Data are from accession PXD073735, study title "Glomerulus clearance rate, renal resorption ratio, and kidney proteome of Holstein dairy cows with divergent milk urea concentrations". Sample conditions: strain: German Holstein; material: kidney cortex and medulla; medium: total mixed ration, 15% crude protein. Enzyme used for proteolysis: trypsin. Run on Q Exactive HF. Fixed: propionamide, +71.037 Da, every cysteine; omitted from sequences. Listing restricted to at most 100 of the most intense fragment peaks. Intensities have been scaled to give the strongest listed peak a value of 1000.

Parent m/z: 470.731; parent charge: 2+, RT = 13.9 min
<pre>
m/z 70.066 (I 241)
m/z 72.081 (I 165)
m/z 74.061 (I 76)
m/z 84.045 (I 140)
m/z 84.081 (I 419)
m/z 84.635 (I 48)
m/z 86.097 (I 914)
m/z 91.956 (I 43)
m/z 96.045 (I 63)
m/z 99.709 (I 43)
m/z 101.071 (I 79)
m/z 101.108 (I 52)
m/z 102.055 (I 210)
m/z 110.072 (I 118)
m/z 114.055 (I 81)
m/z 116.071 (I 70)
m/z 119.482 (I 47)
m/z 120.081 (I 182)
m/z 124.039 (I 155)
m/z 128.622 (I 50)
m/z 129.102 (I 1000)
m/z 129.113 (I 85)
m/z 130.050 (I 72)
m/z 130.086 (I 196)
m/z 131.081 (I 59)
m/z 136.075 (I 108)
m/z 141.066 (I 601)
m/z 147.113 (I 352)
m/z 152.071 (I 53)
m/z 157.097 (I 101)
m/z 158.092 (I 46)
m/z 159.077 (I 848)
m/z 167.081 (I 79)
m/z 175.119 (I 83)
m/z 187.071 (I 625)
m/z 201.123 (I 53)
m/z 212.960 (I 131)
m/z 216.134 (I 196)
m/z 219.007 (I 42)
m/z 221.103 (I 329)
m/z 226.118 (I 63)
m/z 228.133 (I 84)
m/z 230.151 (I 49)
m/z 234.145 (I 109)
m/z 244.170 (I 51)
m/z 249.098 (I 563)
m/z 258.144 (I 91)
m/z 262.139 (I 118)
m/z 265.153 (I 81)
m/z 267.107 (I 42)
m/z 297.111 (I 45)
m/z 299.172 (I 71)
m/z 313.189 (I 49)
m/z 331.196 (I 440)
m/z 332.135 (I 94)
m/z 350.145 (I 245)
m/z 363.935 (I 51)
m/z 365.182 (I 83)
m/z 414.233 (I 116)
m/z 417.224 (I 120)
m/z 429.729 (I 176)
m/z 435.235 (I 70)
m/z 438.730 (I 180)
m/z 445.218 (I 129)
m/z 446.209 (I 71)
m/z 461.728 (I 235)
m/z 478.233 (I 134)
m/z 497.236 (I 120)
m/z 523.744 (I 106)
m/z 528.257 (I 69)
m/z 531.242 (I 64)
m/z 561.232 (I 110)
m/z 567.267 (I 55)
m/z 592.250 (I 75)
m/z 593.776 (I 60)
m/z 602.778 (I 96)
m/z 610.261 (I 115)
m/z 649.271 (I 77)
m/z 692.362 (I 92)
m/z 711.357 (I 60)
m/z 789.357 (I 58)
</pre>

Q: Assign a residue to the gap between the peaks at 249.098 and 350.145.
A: Between the peaks lies a gap of 101.047, matching threonine (T), for which the residue mass is 101.048.

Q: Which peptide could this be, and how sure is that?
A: (pyro)-QHTIM(ox)PSK (very strong, 99%)

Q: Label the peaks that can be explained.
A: y(1) +K (147.113); y(2) +S (234.145); y(3) +P (331.196); y(4) +M(ox) (478.233); y(6) +TI (692.362); b(2) +(pyro)-QH (249.098); b(3) +T (350.145); b(5) +IM(ox) (610.261); y(1)-H2O (129.102); y(1)-NH3 (130.086); y(2)-H2O (216.134); y(3)-H2O (313.189); y(4)-CH4SO (414.233); b(3)-H2O (332.135); b(4)-H2O (445.218); b(5)-H2O (592.250); a(1) (84.045); a(2) (221.103); p-CH4SO(2+) (438.730); p-H2O(2+) (461.728); imm P (70.066); imm T (74.061); imm K-NH3 (84.081); imm L/I (86.097); imm Q (101.071); imm K (101.108); imm H (110.072)

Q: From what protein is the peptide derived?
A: S-methyl-5'-thioadenosine phosphorylase (MTAP, Q3MHF7), residues 64 to 71.

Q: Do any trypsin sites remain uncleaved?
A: None present.

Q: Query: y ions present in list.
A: y1, y2, y3, y4 and y6.

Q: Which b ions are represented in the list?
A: b2, b3 and b5.